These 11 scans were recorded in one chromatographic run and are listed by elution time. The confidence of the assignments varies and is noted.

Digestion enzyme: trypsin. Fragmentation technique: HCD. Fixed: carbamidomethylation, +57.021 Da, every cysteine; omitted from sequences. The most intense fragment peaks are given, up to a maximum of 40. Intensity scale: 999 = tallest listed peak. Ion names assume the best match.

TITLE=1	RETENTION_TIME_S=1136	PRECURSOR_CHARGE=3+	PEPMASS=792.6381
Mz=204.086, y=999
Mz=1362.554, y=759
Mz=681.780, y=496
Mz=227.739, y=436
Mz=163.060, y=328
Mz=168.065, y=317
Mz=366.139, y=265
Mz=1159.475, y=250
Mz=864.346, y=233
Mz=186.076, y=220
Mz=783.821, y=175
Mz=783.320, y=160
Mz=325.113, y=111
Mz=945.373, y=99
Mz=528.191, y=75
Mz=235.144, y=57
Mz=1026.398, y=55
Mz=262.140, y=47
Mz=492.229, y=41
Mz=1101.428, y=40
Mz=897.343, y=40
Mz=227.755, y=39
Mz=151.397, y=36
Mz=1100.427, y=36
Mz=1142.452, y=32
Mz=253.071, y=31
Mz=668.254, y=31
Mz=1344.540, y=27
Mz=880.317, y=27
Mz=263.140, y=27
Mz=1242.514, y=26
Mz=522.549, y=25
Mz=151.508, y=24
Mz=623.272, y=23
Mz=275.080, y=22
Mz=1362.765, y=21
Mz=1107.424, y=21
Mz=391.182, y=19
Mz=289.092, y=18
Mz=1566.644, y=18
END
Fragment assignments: 168.065: HexNAc-2H2O oxonium, 186.076: HexNAc-H2O oxonium, 204.086: HexNAc oxonium, 235.144: a2, 262.140: y2, 263.140: b2, 275.080: internal CN, 366.139: HexHexNAc oxonium, 391.182: y3, 492.229: y4, 522.549: Y2^3, 528.191: Hex2HexNAc oxonium, 623.272: y5, 668.254: b5, 681.780: Y1^2, 783.320: Y2^2, 783.821: Y2^2+i, 864.346: Y3^2, 897.343: y7, 945.373: Y4^2, 1026.398: Y5^2, 1159.475: Y0, 1362.554: Y1
First choice: VYCN[Glycan:HexNAc2Hex5]MTEDK, probability 0.90
Formula: C93H150N14O53S2; Matched intensity: 78%; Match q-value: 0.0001; Stretches of unproven order: V1-Y2, C3-N4, D8-K9

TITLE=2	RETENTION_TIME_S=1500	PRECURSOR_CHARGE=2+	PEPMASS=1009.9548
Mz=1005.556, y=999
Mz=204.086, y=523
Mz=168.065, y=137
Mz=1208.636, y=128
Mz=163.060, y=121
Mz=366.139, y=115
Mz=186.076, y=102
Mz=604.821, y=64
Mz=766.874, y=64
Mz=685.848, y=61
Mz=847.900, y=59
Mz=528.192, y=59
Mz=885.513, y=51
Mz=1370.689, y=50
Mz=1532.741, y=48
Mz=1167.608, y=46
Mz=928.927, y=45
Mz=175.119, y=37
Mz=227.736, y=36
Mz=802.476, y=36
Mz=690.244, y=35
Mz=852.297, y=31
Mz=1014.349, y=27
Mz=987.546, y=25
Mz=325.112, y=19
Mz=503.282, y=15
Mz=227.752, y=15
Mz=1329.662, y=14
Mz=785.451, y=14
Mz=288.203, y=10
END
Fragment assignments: 168.065: HexNAc-2H2O oxonium, 175.119: y1, 186.076: HexNAc-H2O oxonium, 204.086: HexNAc oxonium, 288.203: y2, 366.139: HexHexNAc oxonium, 503.282: Y1^2, 528.192: Hex2HexNAc oxonium, 604.821: Y2^2, 685.848: Y3^2, 766.874: Y4^2, 802.476: Y0, 847.900: Y5^2, 1005.556: Y1, 1208.636: Y2, 1370.689: Y3, 1532.741: Y4
First choice: SN[Glycan:HexNAc2Hex5]ISILR, probability 0.90
Formula: C80H139N13O46; Matched intensity: 84%; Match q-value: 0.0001; Stretches of unproven order: S1-I5

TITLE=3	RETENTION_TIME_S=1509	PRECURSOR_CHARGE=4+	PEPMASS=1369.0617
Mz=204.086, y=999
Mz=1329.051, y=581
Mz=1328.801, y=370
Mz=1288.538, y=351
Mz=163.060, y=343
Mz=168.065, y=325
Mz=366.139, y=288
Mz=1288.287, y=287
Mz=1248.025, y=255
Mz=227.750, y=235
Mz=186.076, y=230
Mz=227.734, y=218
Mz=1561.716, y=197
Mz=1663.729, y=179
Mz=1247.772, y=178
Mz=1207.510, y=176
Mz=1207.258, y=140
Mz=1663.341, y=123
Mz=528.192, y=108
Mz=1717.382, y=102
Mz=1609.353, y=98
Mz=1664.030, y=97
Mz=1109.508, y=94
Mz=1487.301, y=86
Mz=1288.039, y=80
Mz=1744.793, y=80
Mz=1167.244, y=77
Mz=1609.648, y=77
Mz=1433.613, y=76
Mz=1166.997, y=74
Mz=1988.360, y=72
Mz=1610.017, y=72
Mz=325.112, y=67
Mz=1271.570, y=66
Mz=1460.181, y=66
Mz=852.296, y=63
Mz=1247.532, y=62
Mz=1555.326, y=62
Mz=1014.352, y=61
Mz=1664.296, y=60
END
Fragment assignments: none
First choice: not identified

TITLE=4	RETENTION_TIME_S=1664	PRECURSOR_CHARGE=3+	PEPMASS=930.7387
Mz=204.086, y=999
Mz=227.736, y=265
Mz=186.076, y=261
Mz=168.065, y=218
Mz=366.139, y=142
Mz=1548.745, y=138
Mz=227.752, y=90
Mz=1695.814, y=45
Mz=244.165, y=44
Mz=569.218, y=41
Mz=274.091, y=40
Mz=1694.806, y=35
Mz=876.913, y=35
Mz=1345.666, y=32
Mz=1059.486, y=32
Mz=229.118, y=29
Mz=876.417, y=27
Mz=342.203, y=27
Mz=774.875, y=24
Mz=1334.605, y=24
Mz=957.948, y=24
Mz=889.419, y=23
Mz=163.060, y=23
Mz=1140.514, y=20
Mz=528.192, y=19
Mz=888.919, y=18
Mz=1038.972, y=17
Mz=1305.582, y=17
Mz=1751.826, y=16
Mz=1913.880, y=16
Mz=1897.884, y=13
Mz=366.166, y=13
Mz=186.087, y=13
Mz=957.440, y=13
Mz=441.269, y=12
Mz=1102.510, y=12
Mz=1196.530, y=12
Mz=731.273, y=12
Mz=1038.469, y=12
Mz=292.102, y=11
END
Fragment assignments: 168.065: HexNAc-2H2O oxonium, 186.076: HexNAc-H2O oxonium, 204.086: HexNAc oxonium, 229.118: b2, 244.165: y2, 342.203: b3, 366.139: HexHexNAc oxonium, 441.269: b4, 528.192: Hex2HexNAc oxonium, 774.875: Y1^2, 876.417: Y2^2, 876.913: Y2^2+i, 957.440: Y3^2, 957.948: Y3^2+i, 1038.469: Y4^2, 1038.972: Y4^2+i, 1102.510: b10, 1345.666: Y0, 1548.745: Y1, 1694.806: Y1+Fuc, 1695.814: Y1+Fuc+i, 1751.826: Y2, 1897.884: Y2+Fuc, 1913.880: Y3
First choice: VELVAMNETDPK plus an N-glycan near 1445 Da; its composition is open, probability 0.90

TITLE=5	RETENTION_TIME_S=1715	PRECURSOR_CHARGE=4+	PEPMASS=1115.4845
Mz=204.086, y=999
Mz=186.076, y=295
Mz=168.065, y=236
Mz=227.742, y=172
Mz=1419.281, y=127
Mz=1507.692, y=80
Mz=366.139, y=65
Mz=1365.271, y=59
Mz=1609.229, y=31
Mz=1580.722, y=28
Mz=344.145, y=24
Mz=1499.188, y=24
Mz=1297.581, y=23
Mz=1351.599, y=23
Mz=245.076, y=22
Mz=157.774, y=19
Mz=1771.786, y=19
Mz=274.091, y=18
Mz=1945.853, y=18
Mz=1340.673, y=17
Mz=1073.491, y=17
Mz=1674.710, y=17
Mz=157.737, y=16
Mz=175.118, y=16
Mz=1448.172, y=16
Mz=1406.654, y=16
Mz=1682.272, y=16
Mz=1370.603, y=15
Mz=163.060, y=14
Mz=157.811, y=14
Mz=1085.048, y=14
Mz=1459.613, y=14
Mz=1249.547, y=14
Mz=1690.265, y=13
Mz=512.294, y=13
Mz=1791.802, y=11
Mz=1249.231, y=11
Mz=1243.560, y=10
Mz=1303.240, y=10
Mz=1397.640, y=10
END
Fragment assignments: 168.065: HexNAc-2H2O oxonium, 175.118: y1, 186.076: HexNAc-H2O oxonium, 204.086: HexNAc oxonium, 245.076: b2, 344.145: b3, 366.139: HexHexNAc oxonium, 512.294: y4, 1459.613: b12, 1507.692: Y1^2, 1580.722: Y1+Fuc^2, 1609.229: Y2^2, 1674.710: b14, 1682.272: Y2+Fuc^2, 1690.265: Y3^2
First choice: EDVVFTCQVEHDSQPAITEN[Glycan:HexNAc5Hex3Fuc1]HTVR, probability 0.90
Formula: C182H288N40O87S; Matched intensity: 73%; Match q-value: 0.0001; Stretches of unproven order: E1-D2, V4-D12, S13-Q14, P15-N20, H21-V23

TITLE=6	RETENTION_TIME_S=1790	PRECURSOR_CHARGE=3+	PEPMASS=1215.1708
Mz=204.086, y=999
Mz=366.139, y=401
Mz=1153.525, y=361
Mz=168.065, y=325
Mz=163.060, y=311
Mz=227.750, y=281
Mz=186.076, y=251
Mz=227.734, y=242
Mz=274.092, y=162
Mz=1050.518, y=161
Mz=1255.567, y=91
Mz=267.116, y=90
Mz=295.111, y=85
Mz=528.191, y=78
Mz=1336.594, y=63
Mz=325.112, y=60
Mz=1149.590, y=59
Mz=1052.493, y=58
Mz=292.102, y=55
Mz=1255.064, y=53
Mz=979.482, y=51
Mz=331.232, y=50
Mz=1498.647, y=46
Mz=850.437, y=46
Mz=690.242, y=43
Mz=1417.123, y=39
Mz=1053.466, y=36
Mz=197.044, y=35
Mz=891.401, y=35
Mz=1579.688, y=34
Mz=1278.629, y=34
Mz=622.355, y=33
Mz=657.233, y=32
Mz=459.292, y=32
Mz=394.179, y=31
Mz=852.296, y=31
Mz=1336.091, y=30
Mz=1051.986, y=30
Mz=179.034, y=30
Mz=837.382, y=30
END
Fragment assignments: 168.065: HexNAc-2H2O oxonium, 186.076: HexNAc-H2O oxonium, 204.086: HexNAc oxonium, 267.116: a2, 295.111: b2, 331.232: y3, 366.139: HexHexNAc oxonium, 394.179: b3, 459.292: y4, 528.191: Hex2HexNAc oxonium, 622.355: y5, 850.437: y7, 979.482: y8, 1050.518: y9, 1051.986: Y0^2, 1052.493: Y0^2+i, 1149.590: y10, 1153.525: Y1^2, 1255.064: Y2^2, 1255.567: Y2^2+i, 1278.629: y11, 1336.091: Y3^2, 1336.594: Y3^2+i, 1417.123: Y4^2
First choice: MYVTNDTEVAENNYQALK, glycosylated (about 1541 Da of glycan, composition uncertain), probability 0.90

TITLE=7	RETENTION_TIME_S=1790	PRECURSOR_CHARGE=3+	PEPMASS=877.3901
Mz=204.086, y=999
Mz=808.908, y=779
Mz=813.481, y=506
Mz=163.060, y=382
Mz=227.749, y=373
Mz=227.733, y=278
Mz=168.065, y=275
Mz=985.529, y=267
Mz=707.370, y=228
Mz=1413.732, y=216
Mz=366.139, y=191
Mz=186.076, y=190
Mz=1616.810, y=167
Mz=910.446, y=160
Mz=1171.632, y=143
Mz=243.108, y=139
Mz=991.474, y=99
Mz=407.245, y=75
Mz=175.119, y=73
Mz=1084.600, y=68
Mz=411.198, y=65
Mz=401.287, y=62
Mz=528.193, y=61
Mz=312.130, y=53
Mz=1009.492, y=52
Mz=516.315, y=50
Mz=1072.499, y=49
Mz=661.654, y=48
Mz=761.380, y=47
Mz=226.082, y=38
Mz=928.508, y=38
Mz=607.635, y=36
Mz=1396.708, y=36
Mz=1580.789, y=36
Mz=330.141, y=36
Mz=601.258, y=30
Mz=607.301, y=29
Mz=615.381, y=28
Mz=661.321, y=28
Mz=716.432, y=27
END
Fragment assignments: 168.065: HexNAc-2H2O oxonium, 175.119: y1, 186.076: HexNAc-H2O oxonium, 204.086: HexNAc oxonium, 226.082: b2-NH3, 243.108: b2, 312.130: b3-H2O, 330.141: b3, 366.139: HexHexNAc oxonium, 401.287: y3, 407.245: y7^2, 411.198: b4-H2O, 516.315: y4, 528.193: Hex2HexNAc oxonium, 601.258: b6, 607.301: Y2^3, 607.635: Y2^3+i, 615.381: y5, 661.321: Y3^3, 661.654: Y3^3+i, 707.370: Y0^2, 716.432: y6, 808.908: Y1^2, 813.481: y7, 910.446: Y2^2, 928.508: y8, 985.529: y9, 991.474: Y3^2, 1072.499: Y4^2, 1084.600: y10, 1171.632: y11, 1413.732: Y0, 1616.810: Y1
First choice: N[Glycan:HexNAc2Hex5]QSVGDPTVDLIR, probability 0.90
Formula: C105H176N20O57; Matched intensity: 81%; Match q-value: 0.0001; Stretches of unproven order: N1-Q2

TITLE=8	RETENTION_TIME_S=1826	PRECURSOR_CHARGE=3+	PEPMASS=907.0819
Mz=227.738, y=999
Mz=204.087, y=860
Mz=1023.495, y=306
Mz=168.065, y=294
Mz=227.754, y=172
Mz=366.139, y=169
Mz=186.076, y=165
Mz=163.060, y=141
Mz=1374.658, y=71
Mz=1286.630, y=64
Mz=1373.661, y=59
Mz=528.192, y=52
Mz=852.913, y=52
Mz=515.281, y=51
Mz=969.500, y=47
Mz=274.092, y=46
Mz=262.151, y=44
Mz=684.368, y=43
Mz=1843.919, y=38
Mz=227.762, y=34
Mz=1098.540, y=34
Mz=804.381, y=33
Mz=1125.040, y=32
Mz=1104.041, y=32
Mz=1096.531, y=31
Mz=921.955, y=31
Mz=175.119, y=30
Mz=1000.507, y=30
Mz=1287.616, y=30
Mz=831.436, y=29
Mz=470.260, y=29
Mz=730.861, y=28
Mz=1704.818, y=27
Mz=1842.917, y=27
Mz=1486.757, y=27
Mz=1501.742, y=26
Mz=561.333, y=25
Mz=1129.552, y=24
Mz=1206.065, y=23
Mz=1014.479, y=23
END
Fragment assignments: 168.065: HexNAc-2H2O oxonium, 175.119: y1, 186.076: HexNAc-H2O oxonium, 204.087: HexNAc oxonium, 366.139: HexHexNAc oxonium, 470.260: b4, 528.192: Hex2HexNAc oxonium, 561.333: y5, 804.381: Y3^3, 921.955: Y0^2, 969.500: y9, 1023.495: Y1^2, 1096.531: Y1+Fuc^2, 1098.540: y10, 1125.040: Y2^2, 1206.065: Y3^2, 1286.630: y12, 1373.661: y13, 1374.658: y13+i, 1486.757: y14, 1842.917: Y0, 1843.919: Y0+i
First choice: LEN[Glycan:HexNAc2Hex2Fuc1]LSSTESGYTATLTR, probability 0.90
Formula: C111H183N23O55; Matched intensity: 57%; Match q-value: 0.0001; Stretches of unproven order: L1-N3, S6-T7, S9-T12, A13-T16

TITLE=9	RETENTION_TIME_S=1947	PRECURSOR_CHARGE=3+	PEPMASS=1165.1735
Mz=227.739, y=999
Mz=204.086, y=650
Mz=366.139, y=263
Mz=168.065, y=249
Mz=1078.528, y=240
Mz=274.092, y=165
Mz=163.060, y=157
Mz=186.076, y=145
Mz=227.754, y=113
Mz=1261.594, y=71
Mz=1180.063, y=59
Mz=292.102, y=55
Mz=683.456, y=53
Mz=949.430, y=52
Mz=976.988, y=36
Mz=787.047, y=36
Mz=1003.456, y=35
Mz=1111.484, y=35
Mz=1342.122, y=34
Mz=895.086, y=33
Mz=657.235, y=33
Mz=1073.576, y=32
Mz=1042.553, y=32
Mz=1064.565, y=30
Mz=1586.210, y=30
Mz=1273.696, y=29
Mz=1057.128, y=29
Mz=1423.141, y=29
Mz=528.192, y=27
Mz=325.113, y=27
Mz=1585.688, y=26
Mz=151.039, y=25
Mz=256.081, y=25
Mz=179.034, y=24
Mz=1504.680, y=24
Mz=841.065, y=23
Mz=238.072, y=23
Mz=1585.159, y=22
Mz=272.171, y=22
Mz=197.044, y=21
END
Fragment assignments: 168.065: HexNAc-2H2O oxonium, 186.076: HexNAc-H2O oxonium, 204.086: HexNAc oxonium, 272.171: y2, 366.139: HexHexNAc oxonium, 528.192: Hex2HexNAc oxonium, 683.456: y6, 787.047: Y2^3, 841.065: Y3^3, 895.086: Y4^3, 949.430: b9-H2O, 976.988: Y0^2, 1073.576: y10, 1078.528: Y1^2, 1180.063: Y2^2, 1273.696: y12, 1342.122: Y4^2, 1423.141: Y5^2
First choice: VSDNYTSISGMDLGLKPR, glycosylated (about 1541 Da of glycan, composition uncertain), probability 0.90

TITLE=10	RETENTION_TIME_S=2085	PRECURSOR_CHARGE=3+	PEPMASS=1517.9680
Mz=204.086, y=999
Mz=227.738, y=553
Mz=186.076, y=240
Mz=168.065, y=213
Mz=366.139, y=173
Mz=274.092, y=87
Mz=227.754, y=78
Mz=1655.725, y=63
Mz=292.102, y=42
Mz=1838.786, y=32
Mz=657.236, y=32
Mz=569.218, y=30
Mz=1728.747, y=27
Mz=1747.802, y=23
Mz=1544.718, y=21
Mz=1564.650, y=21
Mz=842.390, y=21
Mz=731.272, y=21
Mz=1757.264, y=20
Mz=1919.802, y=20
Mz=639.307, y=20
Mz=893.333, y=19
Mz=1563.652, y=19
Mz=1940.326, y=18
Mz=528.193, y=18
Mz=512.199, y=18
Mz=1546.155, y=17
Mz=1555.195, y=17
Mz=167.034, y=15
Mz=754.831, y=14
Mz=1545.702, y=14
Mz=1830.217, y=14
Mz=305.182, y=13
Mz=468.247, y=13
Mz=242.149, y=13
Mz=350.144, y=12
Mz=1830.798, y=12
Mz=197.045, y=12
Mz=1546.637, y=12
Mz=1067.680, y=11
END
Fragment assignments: none
First choice: no confident match

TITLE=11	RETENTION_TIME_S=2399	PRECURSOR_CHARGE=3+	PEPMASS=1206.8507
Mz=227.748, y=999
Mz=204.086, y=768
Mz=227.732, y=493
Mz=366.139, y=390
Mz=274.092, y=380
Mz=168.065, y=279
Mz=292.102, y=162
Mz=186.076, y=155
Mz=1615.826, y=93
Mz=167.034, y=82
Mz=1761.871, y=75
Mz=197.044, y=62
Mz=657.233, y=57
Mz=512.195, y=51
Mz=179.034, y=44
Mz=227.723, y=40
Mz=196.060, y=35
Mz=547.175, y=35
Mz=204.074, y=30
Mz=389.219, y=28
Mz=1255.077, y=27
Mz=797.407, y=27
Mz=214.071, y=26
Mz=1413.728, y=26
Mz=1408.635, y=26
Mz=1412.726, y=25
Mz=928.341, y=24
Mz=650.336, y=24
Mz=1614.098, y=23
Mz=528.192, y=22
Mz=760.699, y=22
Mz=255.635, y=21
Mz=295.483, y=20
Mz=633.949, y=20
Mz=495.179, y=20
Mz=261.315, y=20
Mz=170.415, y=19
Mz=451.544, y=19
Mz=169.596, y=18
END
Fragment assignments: 168.065: HexNAc-2H2O oxonium, 186.076: HexNAc-H2O oxonium, 204.086: HexNAc oxonium, 274.092: NeuAc-H2O oxonium, 292.102: NeuAc oxonium, 366.139: HexHexNAc oxonium, 389.219: b3, 512.195: HexHexNAcFuc oxonium, 528.192: Hex2HexNAc oxonium, 650.336: y6, 657.233: HexHexNAcNeuAc oxonium, 797.407: y7, 1412.726: Y0, 1413.728: Y0+i, 1615.826: Y1, 1761.871: Y1+Fuc
First choice: FQLLNFSSSELK plus an N-glycan near 2206 Da; its composition is open, probability 0.90